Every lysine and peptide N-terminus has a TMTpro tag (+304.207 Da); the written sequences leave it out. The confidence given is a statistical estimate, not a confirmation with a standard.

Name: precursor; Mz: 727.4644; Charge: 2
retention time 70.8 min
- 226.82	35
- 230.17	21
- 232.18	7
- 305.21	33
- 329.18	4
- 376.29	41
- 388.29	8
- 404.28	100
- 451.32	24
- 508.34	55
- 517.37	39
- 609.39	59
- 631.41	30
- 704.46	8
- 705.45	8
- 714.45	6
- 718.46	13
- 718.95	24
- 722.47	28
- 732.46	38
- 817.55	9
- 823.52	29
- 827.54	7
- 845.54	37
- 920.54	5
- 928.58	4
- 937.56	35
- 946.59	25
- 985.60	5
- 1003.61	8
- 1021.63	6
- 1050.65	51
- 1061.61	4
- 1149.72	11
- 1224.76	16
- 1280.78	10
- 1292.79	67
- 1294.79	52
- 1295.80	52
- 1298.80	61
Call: VLNTLTGK
Match probability: 99%
Runners-up: none in contention
Formula: C53[13C]14H118N12[15N]4O18 | Monoisotopic mass: 1452.9161 Da | Explained intensity: 67% | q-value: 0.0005 | Source protein: Aspartokinase (B9G79_15730, A0A1Z3NBR4) | Position in protein: 354-361 | Observed mass: 1452.914 Da
Assigned peaks: 451.32 [y1], 508.34 [y2], 609.39 [y3], 722.47 [y4], 823.52 [y5], 937.56 [y6], 1050.65 [y7], 404.28 [b1], 517.37 [b2], 631.41 [b3], 732.46 [b4], 845.54 [b5], 946.59 [b6], 1003.61 [b7], 704.46 [y4-H2O], 920.54 [y6-NH3], 714.45 [b4-H2O], 827.54 [b5-H2O], 928.58 [b6-H2O], 985.60 [b7-H2O], 376.29 [a1], 817.55 [a5], 718.46 [precursor-H2O++], 718.95 [precursor-NH3++], 329.18 [int. LNT], 305.21 [intact tag]

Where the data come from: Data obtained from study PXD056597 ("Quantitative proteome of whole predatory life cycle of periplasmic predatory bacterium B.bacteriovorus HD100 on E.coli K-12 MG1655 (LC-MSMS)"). Organism: Bdellovibrio bacteriovorus HD100. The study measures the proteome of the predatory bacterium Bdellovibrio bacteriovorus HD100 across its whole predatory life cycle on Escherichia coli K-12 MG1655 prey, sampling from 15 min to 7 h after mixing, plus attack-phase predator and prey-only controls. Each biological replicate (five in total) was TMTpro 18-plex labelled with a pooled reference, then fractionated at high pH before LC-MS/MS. Sample conditions: strain: HD100 and K-12 MG1655; material: cell pellet; genotype: wild type; medium: Ca/HEPES buffer. Enzyme: trypsin. Instrument for these spectra: Orbitrap Fusion Lumos.